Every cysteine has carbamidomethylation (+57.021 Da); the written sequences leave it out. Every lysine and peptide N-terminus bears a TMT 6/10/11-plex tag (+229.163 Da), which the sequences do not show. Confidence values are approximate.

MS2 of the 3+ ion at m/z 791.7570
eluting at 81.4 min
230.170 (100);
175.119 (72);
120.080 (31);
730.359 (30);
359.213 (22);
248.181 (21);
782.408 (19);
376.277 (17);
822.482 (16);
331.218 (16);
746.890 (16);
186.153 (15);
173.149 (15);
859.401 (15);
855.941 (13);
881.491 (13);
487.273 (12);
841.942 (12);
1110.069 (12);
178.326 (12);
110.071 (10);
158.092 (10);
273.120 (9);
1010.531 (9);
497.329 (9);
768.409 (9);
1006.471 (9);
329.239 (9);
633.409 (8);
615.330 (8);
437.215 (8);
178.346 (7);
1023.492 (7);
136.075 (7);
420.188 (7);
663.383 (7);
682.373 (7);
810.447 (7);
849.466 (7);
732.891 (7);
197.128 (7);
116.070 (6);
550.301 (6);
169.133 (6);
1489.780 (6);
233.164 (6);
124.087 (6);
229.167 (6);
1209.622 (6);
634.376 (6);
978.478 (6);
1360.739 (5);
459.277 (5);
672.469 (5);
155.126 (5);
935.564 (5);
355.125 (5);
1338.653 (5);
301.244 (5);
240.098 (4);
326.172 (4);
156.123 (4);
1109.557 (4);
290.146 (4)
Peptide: EQQDEFKEAFLLFDR 99%
Modifications: only the fixed ones
Chemical formula: C103[13C]8H167N23[15N]2O32
Matched intensity: 61%
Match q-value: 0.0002
Protein match: Myosin light chain 1/3, skeletal muscle isoform (MYL1, P05976)
Organism: Homo sapiens
Fragment assignments: 230.170 is whole tag | 175.119 is y1 | 120.080 is F immonium | 730.359 is b4 | 359.213 is b1 | 782.408 is b9^2 | 331.218 is a1 | 746.890 is b8^2 | 859.401 is b5 | 855.941 is b10^2 | 881.491 is y7 | 487.273 is b2 | 158.092 is y1-NH3 | 273.120 is y2-NH3 | 1010.531 is y8 | 1006.471 is b6 | 615.330 is b3 | 437.215 is y3 | 420.188 is y3-NH3 | 663.383 is y5 | 682.373 is b7^2 | 810.447 is y6 | 550.301 is y4 | 634.376 is internal EFK | 978.478 is a6 | 459.277 is a2 | 290.146 is y2

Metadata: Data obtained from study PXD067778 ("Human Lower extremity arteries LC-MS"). This sample is of Homo sapiens origin. The study screens proteins in lower extremity arteries from patients with type 2 diabetes and from non-diabetic controls to find therapeutic targets for diabetic vascular complications. Three diabetic and three control artery samples, obtained at amputation, were labelled with a 6-plex TMT and measured together in repeated injections. Proteolysis was carried out with trypsin. Fragment spectra were generated by HCD and measured on TripleTOF 5600.